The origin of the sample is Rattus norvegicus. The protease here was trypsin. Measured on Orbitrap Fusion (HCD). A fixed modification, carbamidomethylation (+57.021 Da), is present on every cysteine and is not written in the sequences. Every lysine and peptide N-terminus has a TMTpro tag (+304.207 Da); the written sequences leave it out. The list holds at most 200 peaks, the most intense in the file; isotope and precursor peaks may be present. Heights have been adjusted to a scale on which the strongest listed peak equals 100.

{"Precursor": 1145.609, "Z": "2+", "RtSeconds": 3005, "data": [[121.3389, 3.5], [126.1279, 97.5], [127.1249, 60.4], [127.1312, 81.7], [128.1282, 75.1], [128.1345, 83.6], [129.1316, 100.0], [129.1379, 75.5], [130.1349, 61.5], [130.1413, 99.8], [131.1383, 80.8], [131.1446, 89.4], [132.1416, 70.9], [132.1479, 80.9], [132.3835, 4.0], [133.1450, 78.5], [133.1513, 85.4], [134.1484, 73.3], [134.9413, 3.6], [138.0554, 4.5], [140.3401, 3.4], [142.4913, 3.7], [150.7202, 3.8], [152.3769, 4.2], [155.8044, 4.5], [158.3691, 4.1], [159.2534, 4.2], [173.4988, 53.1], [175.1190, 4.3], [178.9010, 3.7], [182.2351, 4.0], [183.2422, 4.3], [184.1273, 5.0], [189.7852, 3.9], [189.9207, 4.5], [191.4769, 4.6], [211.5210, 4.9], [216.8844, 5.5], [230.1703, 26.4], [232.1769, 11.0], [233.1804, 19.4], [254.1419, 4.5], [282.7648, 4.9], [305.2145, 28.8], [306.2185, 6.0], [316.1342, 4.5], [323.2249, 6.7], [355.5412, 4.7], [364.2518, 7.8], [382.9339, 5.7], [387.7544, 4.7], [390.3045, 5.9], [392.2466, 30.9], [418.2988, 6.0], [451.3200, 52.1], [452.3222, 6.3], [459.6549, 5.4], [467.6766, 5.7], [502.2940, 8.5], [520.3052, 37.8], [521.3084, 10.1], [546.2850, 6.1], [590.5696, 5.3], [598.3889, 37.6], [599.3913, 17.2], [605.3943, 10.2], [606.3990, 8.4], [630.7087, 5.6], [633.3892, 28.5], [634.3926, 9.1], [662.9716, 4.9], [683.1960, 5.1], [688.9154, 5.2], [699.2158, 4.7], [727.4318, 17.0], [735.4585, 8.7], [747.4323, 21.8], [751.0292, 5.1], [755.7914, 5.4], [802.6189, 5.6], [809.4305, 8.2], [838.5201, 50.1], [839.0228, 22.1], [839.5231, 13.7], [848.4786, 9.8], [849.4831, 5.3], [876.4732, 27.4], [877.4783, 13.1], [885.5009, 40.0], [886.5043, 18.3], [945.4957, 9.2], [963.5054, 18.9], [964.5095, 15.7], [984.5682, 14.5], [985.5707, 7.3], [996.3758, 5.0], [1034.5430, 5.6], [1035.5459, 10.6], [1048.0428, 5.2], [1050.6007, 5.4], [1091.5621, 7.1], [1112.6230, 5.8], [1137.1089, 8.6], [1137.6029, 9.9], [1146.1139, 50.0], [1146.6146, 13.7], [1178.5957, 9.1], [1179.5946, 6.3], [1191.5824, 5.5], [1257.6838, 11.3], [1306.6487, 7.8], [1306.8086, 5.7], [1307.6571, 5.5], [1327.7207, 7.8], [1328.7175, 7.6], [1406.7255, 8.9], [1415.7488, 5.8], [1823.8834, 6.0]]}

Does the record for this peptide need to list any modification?
None to report.

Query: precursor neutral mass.
Applying (m/z − 1.00728) × 2 yields 2289.203 Da.

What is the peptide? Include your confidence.
SQLNESAGSQVGTEFK - 0.99

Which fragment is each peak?
| m/z | ion |
|---|---|
| 451.3200 | y1 |
| 598.3889 | y2 |
| 727.4318 | y3 |
| 885.5009 | y5 |
| 984.5682 | y6 |
| 1112.6230 | y7 |
| 1327.7207 | y10 |
| 392.2466 | b1 |
| 520.3052 | b2 |
| 633.3892 | b3 |
| 747.4323 | b4 |
| 876.4732 | b5 |
| 963.5054 | b6 |
| 1034.5430 | b7 |
| 1091.5621 | b8 |
| 1178.5957 | b9 |
| 1306.6487 | b10 |
| 502.2940 | b2-H2O |
| 945.4957 | b6-H2O |
| 364.2518 | a1 |
| 605.3943 | a3 |
| 848.4786 | a5 |
| 1137.1089 | precursor-NH3++ |
| 305.2145 | whole tag |
| 126.1279 | tag reporter |
| 127.1249 | tag reporter |
| 127.1312 | tag reporter |
| 128.1282 | tag reporter |
| 128.1345 | tag reporter |
| 129.1316 | tag reporter |
| 129.1379 | tag reporter |
| 130.1349 | tag reporter |
| 130.1413 | tag reporter |
| 131.1383 | tag reporter |
| 131.1446 | tag reporter |
| 132.1416 | tag reporter |
| 132.1479 | tag reporter |
| 133.1450 | tag reporter |
| 133.1513 | tag reporter |
| 134.1484 | tag reporter |
| 306.2185 | whole tag M+1 |
| 452.3222 | y1 M+1 |
| 521.3084 | b2 M+1 |
| 599.3913 | y2 M+1 |
| 606.3990 | a3 M+1 |
| 634.3926 | b3 M+1 |
| 849.4831 | a5 M+1 |
| 877.4783 | b5 M+1 |
| 886.5043 | y5 M+1 |
| 964.5095 | b6 M+1 |
| 985.5707 | y6 M+1 |
| 1137.6029 | precursor-NH3++ M+1 |
| 1179.5946 | b9 M+1 |
| 1307.6571 | b10 M+1 |
| 1328.7175 | y10 M+1 |